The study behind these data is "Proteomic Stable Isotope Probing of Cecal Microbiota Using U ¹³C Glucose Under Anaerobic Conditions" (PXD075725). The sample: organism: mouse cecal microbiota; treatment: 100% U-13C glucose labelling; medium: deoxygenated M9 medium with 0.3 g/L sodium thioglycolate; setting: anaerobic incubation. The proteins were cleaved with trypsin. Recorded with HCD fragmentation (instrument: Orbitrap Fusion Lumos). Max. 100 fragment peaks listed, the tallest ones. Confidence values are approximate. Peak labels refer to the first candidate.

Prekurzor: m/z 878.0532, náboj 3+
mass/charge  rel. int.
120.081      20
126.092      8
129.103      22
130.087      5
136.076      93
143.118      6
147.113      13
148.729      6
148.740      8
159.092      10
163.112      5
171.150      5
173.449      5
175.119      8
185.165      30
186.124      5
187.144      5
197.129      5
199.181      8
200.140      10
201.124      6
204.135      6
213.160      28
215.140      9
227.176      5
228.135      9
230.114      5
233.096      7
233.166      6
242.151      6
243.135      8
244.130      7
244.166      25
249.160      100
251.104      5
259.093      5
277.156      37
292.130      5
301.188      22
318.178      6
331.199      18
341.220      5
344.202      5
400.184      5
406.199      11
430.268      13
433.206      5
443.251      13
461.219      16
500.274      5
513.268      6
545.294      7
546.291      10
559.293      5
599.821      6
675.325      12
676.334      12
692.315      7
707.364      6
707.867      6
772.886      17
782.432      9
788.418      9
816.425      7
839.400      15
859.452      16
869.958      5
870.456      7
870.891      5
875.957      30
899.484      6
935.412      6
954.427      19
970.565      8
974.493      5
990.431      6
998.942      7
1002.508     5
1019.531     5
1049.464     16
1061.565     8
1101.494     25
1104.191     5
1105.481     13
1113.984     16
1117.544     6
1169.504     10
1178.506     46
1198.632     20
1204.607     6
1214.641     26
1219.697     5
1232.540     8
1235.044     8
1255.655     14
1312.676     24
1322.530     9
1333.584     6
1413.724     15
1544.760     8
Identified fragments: [(120.081, "F immonium"), (129.103, "y1-H2O"), (130.087, "y1-NH3"), (136.076, "Y immonium"), (147.113, "y1"), (215.140, "internal LE-CO"), (230.114, "internal TQ"), (233.096, "internal TM"), (243.135, "internal LE"), (244.130, "internal DK"), (244.166, "y2"), (249.160, "a2"), (259.093, "internal EE"), (277.156, "b2"), (331.199, "y3"), (406.199, "b3"), (430.268, "y4"), (545.294, "y5"), (676.334, "y6"), (839.400, "y7"), (954.427, "y8"), (990.431, "y16-NH3^2+"), (998.942, "y16^2+"), (1049.464, "y17^2+"), (1101.494, "y9"), (1105.481, "y18-NH3^2+"), (1113.984, "y18^2+"), (1169.504, "y19-H2O^2+"), (1178.506, "y19^2+"), (1232.540, "y10"), (1235.044, "y20^2+"), (1333.584, "y11")]
Best match: YLEETQEYDKTMFDYMDVSPK
Certainty: near certain, 99%
PTMs: none
Formula: C117H170N24O41S2
Calculated mass: 2631.1397 Da
Error: -0.7 ppm
Bonds covered: 16 of 20
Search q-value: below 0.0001
Neutral mass: 2631.138 Da
Residues the ladder does not order: Q6-K10
Probable second peptide in the scan: IVMTGGPELALELEER (2+, m/z 878.96): y1 175.119, b2 213.160, b3 344.202, y3 433.206, y4 546.291, b6 559.293, y6 788.418, y7 859.452, y10 1198.632, y11 1255.655, y12 1312.676, y13 1413.724, y14 1544.760